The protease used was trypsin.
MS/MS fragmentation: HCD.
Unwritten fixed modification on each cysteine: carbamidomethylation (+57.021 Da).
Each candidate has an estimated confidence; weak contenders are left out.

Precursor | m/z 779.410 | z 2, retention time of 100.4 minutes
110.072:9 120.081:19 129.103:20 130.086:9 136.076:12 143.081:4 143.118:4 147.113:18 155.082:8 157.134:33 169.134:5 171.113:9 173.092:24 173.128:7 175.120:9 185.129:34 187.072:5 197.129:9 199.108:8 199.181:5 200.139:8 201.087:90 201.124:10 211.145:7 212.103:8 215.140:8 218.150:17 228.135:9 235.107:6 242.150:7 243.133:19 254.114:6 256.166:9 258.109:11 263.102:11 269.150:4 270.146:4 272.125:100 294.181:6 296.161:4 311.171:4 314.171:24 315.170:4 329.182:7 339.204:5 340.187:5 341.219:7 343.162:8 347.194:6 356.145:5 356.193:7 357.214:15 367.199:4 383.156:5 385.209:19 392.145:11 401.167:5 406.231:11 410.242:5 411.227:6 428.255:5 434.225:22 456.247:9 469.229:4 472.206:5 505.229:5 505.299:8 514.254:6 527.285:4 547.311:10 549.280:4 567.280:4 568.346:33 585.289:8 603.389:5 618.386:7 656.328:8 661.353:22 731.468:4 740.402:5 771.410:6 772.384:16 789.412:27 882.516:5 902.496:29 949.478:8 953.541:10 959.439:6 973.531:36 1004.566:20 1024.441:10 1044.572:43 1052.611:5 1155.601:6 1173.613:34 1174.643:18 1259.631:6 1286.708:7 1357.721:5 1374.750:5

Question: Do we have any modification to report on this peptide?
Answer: No modification to report.

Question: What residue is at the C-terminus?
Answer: The residue is lysine (K).

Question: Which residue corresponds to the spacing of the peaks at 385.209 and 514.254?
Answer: The two peaks differ by 129.045; this matches glutamate (E), residue mass 129.043.

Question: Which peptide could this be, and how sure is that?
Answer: AEALEAAIQNLSEAK (99%)

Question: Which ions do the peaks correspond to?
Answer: [(129.103, "y1-H2O"), (130.086, "y1-NH3"), (143.081, "internal AA"), (147.113, "y1"), (157.134, "internal AL-CO"), (173.092, "a2"), (185.129, "internal AL"), (200.139, "y2-H2O"), (201.087, "b2"), (201.124, "y2-NH3"), (215.140, "internal LE-CO"), (218.150, "y2"), (228.135, "internal NL"), (242.150, "internal IQ"), (243.133, "internal LE"), (254.114, "b3-H2O"), (256.166, "internal AAI"), (272.125, "b3"), (296.161, "internal EAL-H2O"), (314.171, "internal EAL"), (329.182, "y3-H2O"), (347.194, "y3"), (356.193, "internal IQN"), (357.214, "a4"), (367.199, "b4-H2O"), (385.209, "b4"), (434.225, "y4"), (514.254, "b5"), (547.311, "y5"), (567.280, "b6-H2O"), (585.289, "b6"), (656.328, "b7"), (661.353, "y6"), (772.384, "y7-NH3"), (789.412, "y7"), (902.496, "y8"), (973.531, "y9"), (1044.572, "y10"), (1155.601, "y11-H2O"), (1173.613, "y11"), (1286.708, "y12")]
Probable second peptide in the scan: FDELVASNLPPNLK/2 at m/z 778.92, with b2 263.102, b3 392.145, b4 505.229, y5 568.346, y9 953.541, y10 1052.611